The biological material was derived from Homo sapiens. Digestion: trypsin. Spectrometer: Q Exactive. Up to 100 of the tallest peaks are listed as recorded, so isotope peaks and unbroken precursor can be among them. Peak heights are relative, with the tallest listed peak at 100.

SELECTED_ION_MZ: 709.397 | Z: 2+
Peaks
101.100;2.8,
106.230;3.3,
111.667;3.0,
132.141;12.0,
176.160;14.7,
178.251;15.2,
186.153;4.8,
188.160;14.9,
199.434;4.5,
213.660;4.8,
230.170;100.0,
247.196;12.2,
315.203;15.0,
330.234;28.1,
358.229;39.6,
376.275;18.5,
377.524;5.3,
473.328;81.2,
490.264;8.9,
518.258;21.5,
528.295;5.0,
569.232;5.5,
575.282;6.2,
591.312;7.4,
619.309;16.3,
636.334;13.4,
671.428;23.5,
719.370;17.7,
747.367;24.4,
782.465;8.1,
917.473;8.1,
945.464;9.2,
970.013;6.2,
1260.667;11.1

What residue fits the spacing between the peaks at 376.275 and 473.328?
The difference is 97.053, which corresponds to proline (P), residue mass 97.053.

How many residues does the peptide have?
8 residues long.

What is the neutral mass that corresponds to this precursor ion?
It comes to 1416.779 Da, via (m/z − 1.00728) × 2.

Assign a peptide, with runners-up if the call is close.
(tmt)-QC(cam)TQPTPK(tmt), confident, 99%

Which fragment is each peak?
230.17 → cleaved tag
473.33 → y2
358.23 → b1
330.23 → a1
747.37 → b4
671.43 → y4
518.26 → b2
376.28 → y1
719.37 → a4
619.31 → b3
945.46 → b6
490.26 → a2
917.47 → a6
782.47 → y5-NH3
591.31 → a3

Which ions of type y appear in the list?
y1, y2 and y4.

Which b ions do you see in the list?
b1, b2, b3, b4 and b6.

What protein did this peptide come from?
A disintegrin and metalloproteinase with thrombospondin motifs 7 (ADAMTS7, Q9UKP4), residues 564 to 571.